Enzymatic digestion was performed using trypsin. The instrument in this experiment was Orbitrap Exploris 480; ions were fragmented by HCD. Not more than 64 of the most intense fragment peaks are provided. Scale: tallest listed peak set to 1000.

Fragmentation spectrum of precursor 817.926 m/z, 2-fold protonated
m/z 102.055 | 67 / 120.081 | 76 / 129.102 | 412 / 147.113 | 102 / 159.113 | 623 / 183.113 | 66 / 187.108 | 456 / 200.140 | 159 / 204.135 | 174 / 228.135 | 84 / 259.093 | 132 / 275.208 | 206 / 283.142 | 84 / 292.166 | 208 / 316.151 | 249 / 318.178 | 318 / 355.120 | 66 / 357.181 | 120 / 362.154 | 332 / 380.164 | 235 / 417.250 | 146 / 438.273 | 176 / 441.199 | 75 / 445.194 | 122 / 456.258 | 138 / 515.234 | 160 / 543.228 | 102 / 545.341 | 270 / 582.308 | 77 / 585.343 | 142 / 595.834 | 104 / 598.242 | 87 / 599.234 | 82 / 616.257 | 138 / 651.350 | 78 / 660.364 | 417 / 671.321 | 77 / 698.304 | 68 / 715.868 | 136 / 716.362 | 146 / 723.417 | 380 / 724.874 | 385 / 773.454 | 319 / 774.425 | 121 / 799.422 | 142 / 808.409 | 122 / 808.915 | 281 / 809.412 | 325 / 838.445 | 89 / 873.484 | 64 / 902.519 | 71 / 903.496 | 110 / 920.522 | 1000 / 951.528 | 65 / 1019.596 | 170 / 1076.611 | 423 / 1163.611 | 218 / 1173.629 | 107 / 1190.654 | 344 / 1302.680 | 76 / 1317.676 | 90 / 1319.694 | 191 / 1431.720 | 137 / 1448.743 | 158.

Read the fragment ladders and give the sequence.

Precursor m/z 817.926, charge 2+, neutral mass 1633.837 Da.

y ions in order from the C-terminus, measured from water plus a proton (19.018):
y1 147.113: +128.095 = K
y2 204.135: +57.022 = G
y3 318.178: +114.043 = N
y4 417.250: +99.072 = V
y5 545.341: +128.091 = K
y6 660.364: +115.023 = D
y7 773.454: +113.090 = L/I
y8 920.522: +147.068 = F
y9 1019.596: +99.074 = V
y10 1076.611: +57.015 = G
y11 1190.654: +114.043 = N
y12 1319.694: +129.040 = E
y13 1448.743: +129.049 = E
Whole peptide (MH+) minus the last y ion: 186.10 = possibly S + V (order not shown)

b fragments, read from the N-terminus, starting with one proton (1.007):
b2 187.108: +186.101 = possibly S + V (order not shown)
b3 316.151: +129.043 = E
b4 445.194: +129.043 = E
b6 616.257: +171.063 = possibly G + N (order not shown)
b? 1317.676: +701.419 = residues not identified by this step
b? 1431.720: +114.044 = N
The whole peptide (MH+ - H2O) lies 185.11 above the last b ion, matching possibly G + K (order not shown)

Result: [186.101 Da]EENGVFLDKVNGK, incomplete where a mass is shown. Mass does not tell L from I, so L stands for either.

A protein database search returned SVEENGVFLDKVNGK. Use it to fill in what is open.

186.101 = SV (calculated 186.100)
Peptide mass: 1633.831 Da (calculated).

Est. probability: 0.99
Marked peaks: Imm-E 102.055; Imm-F 120.081; y1-H2O 129.102; y1 147.113; a2 159.113; b2 187.108; y2 204.135; EE internal 259.093; b3 316.151; y3 318.178; y4 417.250; b4 445.194; y5 545.341; y11(2+) 595.834; b6-NH3 599.234; b6 616.257; y12-H2O(2+) 651.350; y6 660.364; b7-NH3 698.304; y13-H2O(2+) 715.868; b13(2+) 716.362; y13(2+) 724.874; y7 773.454; precursor-H2O(2+) 808.915; precursor-NH3(2+) 809.412; y8-H2O 902.519; y8-NH3 903.496; y8 920.522; y9 1019.596; y10 1076.611; y11-NH3 1173.629; y11 1190.654; y12-NH3 1302.680; b12 1317.676; y12 1319.694; b13 1431.720; y13 1448.743